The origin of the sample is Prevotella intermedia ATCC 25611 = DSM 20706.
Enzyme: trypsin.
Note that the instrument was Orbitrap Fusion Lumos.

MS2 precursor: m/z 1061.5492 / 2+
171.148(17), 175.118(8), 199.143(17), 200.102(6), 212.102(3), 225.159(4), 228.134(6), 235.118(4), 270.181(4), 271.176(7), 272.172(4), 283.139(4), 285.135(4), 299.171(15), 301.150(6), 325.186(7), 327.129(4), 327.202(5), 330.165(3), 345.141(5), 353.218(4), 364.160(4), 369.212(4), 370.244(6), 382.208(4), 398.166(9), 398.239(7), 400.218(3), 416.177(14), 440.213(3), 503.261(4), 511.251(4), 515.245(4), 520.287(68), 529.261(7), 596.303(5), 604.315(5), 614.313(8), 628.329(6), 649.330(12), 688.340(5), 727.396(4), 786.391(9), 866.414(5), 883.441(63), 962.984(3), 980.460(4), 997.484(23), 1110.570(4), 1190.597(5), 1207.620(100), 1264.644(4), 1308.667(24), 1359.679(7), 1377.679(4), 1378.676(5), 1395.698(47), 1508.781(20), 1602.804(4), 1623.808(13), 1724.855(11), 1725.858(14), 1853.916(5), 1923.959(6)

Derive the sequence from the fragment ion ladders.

With a charge of 2+, the precursor at m/z 1061.5492 amounts to 2121.084 Da as a neutral molecule.

In the y series, reading runs from the C-terminus and begins at water plus a proton (19.018):
y1 175.118: +156.100 = R
y 520.287: +345.169 = a stretch that the mass alone does not identify
y 649.330: +129.043 = E
y 786.391: +137.061 = H
y 883.441: +97.050 = P
y 997.484: +114.043 = N
y 1110.570: +113.086 = L/I
y 1207.620: +97.050 = P
y 1308.667: +101.047 = T
y 1395.698: +87.031 = S
y 1508.781: +113.083 = L/I
y 1623.808: +115.027 = D
y 1724.855: +101.047 = T
y 1923.959: +199.104 = possibly A + Q
How far from the last y ion to MH+? 198.13 = perhaps V + V

b ions read from the N-terminal end; the starting point is a proton (1.007):
b2 199.143: +198.136 = perhaps V + V
b3 270.181: +71.038 = A
b4 327.202: +57.021 = G
b5 398.239: +71.037 = A
b7 614.313: +216.074 = possibly D + T, or E + S
b8 727.396: +113.083 = L/I
b 1602.804: +875.408 = a stretch that the mass alone does not identify

Reading, N- to C-terminus: [gap 198.136]AGATDLSTPLNPHE[gap 345.169]R (unresolved stretches are given as masses). L is written for L/I.

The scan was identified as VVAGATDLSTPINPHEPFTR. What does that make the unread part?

198.136 Da is VV, whose residues add up to 198.137.
345.169 Da is PFT, whose residues add up to 345.169.
Its calculated mass is 2121.085 Da, and the precursor gives 2121.084.

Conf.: secure, 99%
Matched peaks:
m/z 171.148: a2
m/z 175.118: y1
m/z 199.143: b2
m/z 200.102: internal-AGA
m/z 212.102: internal-NP
m/z 228.134: internal-IN
m/z 235.118: internal-PH
m/z 270.181: b3
m/z 299.171: internal-VAGA
m/z 301.150: internal-AGAT
m/z 325.186: internal-PIN
m/z 327.202: b4
m/z 330.165: internal-TDL
m/z 345.141: internal-GATD
m/z 364.160: internal-PHE
m/z 370.244: a5
m/z 398.239: b5
m/z 503.261: y4-17
m/z 520.287: y4
m/z 596.303: b7-18
m/z 604.315: y10^2+
m/z 614.313: b7
m/z 649.330: y5
m/z 688.340: internal-PINPHE
m/z 727.396: b8
m/z 786.391: y6
m/z 866.414: y7-17
m/z 883.441: y7
m/z 980.460: y8-17
m/z 997.484: y8
m/z 1110.570: y9
m/z 1190.597: y10-17
m/z 1207.620: y10
m/z 1308.667: y11
m/z 1377.679: y12-18
m/z 1378.676: y12-17
m/z 1395.698: y12
m/z 1508.781: y13
m/z 1602.804: b16
m/z 1623.808: y14
m/z 1724.855: y15
m/z 1725.858: y15 isotope
m/z 1923.959: y18